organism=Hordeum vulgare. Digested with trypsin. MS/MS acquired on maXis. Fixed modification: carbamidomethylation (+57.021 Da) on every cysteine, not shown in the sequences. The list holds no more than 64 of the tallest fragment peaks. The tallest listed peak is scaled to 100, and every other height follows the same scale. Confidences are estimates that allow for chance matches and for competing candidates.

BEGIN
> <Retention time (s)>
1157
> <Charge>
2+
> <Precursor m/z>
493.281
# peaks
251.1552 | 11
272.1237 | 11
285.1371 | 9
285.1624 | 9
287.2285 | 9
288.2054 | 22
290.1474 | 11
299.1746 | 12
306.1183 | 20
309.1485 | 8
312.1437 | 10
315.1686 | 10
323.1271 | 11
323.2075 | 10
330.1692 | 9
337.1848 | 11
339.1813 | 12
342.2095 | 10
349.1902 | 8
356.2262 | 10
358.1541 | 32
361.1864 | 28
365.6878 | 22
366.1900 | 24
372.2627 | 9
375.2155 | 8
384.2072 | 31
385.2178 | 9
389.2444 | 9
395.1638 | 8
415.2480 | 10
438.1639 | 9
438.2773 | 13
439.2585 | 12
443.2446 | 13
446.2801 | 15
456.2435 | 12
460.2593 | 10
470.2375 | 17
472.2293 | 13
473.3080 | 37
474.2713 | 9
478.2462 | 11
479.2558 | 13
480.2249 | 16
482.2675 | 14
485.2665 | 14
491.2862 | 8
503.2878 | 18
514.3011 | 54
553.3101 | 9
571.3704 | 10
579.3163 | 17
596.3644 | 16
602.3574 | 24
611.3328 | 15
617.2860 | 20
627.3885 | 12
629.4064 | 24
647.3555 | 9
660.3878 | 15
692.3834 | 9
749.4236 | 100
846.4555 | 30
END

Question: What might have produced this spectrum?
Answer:
* VHFVNLEK: 0.95

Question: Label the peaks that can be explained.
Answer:
- y_3, 389.2444
- y_4, 503.2878
- y_5, 602.3574
- y_6, 749.4236
- y_6(2+), 375.2155
- b_3, 384.2072

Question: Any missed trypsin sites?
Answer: No, none.

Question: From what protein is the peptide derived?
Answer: FRIGIDA-like protein (LOC123450688, A0A8I7B466), residues 52 to 59.

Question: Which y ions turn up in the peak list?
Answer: y3, y4, y5 and y6.